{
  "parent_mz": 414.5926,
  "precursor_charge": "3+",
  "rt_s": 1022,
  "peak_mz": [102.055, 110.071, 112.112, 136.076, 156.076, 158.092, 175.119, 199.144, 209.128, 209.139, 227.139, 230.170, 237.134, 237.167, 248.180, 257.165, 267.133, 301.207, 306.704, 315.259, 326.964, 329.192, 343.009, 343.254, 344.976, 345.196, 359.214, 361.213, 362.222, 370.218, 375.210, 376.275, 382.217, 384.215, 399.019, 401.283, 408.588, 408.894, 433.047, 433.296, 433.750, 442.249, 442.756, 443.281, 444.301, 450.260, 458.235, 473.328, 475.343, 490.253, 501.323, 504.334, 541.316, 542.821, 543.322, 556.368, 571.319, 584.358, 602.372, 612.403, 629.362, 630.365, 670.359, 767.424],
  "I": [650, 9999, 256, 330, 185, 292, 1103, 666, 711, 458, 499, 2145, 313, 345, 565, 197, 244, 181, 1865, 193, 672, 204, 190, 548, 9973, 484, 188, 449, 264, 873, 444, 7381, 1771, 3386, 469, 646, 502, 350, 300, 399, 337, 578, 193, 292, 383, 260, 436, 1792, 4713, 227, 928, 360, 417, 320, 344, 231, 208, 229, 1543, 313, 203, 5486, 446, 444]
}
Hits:
* (tmt)-LTGEHVK(tmt): 0.99
PTMs: a TMT 6/10/11-plex tag on the N-terminus and a TMT 6/10/11-plex tag on K7
Chemical formula: C50[13C]8H98N12[15N]2O15
Calculated mass: 1240.7545 Da
Mass error: +1.2 ppm
Intensity explained: 62%
Bonds covered: 6 of 6
What each peak is: 376.275 y1, 475.343 y2, 612.403 y3, 306.704 y3^2, 450.260 y6^2, 343.254 b1, 444.301 b2, 501.323 b3, 630.365 b4, 767.424 b5, 384.215 b5^2, 433.750 b6^2, 362.222 y4-H2O^2, 375.210 b5-H2O^2, 315.259 a1, 473.328 a3, 602.372 a4, 408.588 precursor-H2O^3, 209.139 internal-HV-CO, 237.134 internal-HV, 102.055 imm E, 110.071 imm H, 230.170 whole tag

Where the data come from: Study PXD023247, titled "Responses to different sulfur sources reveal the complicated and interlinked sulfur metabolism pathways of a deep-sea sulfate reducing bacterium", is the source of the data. This one is from Oceanidesulfovibrio marinus. Conditions of this sample: run type: fraction series; strain: CS1; material: cells. The protease used was trypsin. The instrument was Q Exactive Plus, and the fragmentation method was HCD.